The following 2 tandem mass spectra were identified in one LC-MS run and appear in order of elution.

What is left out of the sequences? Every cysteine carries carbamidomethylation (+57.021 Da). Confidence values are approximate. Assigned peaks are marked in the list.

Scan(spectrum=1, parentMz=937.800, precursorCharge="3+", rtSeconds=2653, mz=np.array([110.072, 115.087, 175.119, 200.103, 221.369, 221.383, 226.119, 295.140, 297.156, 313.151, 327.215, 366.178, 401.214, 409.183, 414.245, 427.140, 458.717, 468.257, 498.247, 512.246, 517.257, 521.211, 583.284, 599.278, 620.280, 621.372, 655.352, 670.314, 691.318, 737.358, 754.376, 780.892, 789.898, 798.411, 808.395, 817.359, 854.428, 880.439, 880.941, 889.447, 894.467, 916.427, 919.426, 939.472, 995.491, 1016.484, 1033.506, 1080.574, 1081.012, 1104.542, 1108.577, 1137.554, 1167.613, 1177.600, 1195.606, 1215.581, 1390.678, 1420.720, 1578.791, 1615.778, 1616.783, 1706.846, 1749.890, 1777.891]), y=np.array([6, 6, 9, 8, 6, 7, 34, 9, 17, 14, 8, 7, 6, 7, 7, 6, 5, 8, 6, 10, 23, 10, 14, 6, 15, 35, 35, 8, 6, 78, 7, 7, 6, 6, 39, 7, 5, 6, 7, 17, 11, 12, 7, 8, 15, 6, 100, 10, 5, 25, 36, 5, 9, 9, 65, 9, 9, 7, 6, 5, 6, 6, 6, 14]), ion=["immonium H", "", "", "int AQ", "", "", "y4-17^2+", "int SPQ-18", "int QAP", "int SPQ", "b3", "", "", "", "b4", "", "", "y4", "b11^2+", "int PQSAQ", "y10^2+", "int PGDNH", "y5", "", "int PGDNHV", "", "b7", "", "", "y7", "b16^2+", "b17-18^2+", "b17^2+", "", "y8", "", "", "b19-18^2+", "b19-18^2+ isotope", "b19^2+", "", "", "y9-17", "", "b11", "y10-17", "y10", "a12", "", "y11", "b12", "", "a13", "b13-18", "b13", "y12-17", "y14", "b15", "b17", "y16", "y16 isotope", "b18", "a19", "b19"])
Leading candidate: RVASGPSPGEGISPQSAQAPQAPGDNHVV selected as M+1 (prob. 0.90)
Elemental formula: C118H188N38O42
Matched intensity: 81%
Bond coverage: 15 of 28

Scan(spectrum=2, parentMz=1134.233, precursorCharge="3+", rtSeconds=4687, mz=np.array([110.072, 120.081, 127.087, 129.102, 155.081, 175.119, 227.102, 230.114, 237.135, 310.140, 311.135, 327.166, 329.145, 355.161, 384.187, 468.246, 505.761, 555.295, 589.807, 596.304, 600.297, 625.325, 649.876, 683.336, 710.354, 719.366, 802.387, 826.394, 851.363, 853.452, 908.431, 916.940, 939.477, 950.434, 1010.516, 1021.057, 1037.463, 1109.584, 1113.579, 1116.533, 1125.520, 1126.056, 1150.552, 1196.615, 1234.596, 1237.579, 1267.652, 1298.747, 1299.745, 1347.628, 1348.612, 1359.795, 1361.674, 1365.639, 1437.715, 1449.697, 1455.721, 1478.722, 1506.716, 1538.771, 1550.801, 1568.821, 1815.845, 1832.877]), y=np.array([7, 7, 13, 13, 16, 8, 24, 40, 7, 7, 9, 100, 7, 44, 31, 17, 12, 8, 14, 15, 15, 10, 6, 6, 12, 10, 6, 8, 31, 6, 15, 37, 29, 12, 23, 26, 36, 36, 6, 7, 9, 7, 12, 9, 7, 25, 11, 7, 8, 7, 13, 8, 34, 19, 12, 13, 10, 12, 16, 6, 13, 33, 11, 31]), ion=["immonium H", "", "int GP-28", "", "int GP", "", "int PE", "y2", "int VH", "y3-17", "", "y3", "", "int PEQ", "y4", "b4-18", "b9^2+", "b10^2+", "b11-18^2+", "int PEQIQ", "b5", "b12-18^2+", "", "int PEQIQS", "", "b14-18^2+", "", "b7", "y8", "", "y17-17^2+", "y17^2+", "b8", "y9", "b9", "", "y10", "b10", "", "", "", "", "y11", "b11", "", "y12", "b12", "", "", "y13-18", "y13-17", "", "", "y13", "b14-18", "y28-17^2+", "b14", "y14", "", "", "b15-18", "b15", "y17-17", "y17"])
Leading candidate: VKEENPEIAVSASTIPEQIQSLSVHDSQGPPN (prob. 0.99)
Elemental formula: C145H234N40O54
Matched intensity: 80%
Bond coverage: 19 of 31

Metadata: Biological source: Homo sapiens. Ions fragmented via HCD.